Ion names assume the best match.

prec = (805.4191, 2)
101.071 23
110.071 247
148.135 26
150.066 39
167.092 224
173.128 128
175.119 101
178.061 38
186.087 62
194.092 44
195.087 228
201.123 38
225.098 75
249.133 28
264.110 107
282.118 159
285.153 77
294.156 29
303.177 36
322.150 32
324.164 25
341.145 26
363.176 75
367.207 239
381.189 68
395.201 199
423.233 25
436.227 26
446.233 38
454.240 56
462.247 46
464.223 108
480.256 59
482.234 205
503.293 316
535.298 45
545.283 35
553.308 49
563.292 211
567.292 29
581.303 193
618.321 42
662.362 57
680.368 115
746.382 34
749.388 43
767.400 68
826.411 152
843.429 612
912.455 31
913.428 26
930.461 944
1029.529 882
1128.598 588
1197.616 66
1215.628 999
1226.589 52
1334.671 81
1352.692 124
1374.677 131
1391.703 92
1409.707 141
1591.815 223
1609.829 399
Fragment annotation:
175.119  y1+ +R
303.177  y2+ +Q
503.293  y4+ +TV
618.321  y5+ +D
746.382  y6+ +Q
843.429  y7+ +P
930.461  y8+ +S
1029.529  y9+ +V
1128.598  y10+ +V
1215.628  y11+ +S
1352.692  y12+ +H
1409.707  y13+ +G
201.123  b2+ +TV
395.201  b4+ +GH
482.234  b5+ +S
581.303  b6+ +V
680.368  b7+ +V
767.400  b8+ +S
826.411  y7-NH3+
912.455  y8-H2O+
913.428  y8-NH3+
1197.616  y11-H2O+
1334.671  y12-H2O+
1391.703  y13-H2O+
464.223  b5-H2O+
563.292  b6-H2O+
662.362  b7-H2O+
749.388  b8-H2O+
173.128  a2+
367.207  a4+
454.240  a5+
553.308  a6+
1609.829  p+
167.092  int GH-CO
195.087  int GH
225.098  int HS
264.110  int GHS-H2O
282.118  int GHS
294.156  int VGH
324.164  int HSV
341.145  int PQD
381.189  int VGHS
423.233  int HSVV
101.071  imm. Q
110.071  imm. H
Candidate peptides:
1. TVGHSVVSPQDTVQR - 0.99
Formula: C67H112N22O24; Calculated mass: 1608.8220 Da; Precursor mass error: +1.0 ppm; Bonds covered: 12 of 14; Measured neutral mass: 1608.824 Da; Order taken from the database: T1-V2, T12-V13

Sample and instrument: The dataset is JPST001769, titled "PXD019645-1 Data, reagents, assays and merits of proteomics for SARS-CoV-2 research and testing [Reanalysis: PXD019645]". Protease: trypsin. For these measurements the instrument was Orbitrap Fusion Lumos.